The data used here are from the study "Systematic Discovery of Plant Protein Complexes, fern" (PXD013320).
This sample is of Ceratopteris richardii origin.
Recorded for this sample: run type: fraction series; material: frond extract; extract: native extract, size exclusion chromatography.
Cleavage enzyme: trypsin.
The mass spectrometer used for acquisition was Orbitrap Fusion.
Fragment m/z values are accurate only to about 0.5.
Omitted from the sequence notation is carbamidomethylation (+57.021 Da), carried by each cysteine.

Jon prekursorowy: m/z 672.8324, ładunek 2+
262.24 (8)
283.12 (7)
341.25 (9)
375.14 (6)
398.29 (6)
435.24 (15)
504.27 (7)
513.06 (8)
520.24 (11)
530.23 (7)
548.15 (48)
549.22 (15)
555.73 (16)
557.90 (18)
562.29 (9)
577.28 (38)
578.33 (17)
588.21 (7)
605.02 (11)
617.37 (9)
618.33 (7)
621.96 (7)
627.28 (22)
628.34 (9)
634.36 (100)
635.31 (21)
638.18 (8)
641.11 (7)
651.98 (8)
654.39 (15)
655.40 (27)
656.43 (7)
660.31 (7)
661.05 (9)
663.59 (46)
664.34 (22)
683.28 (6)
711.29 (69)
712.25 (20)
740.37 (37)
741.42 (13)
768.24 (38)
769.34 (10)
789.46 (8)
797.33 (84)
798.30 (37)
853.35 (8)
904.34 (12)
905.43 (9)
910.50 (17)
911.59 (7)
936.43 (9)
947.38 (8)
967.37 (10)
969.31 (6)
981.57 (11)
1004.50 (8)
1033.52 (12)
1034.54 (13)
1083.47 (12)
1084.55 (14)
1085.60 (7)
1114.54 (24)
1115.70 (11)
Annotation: 262.24 y2 | 577.28 y5 | 634.36 y6 | 797.33 y7 | 910.50 y8 | 981.57 y9 | 555.73 y10²⁺ | 435.24 b4 | 548.15 b5 | 711.29 b6 | 768.24 b7 | 936.43 b9 | 1083.47 b10 | 530.23 b5-H2O | 520.24 a5 | 683.28 a6 | 663.59 prec-H2O²⁺ | 549.22 b5 M+1 | 578.33 y5 M+1 | 635.31 y6 M+1 | 712.25 b6 M+1 | 769.34 b7 M+1 | 798.30 y7 M+1 | 911.59 y8 M+1
Possible sequences:
1. AYEALYGPAFSR: very high, 99%
Modified residues: none | Elemental formula: C63H89N15O18 | Calculated monoisotopic mass: 1343.6510 Da | Precursor error: -0.6 ppm | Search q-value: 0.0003 | Organism: Ceratopteris richardii | Neutral mass: 1343.650 Da | Order taken from the database: A1-Y2, P8-A9, S11-R12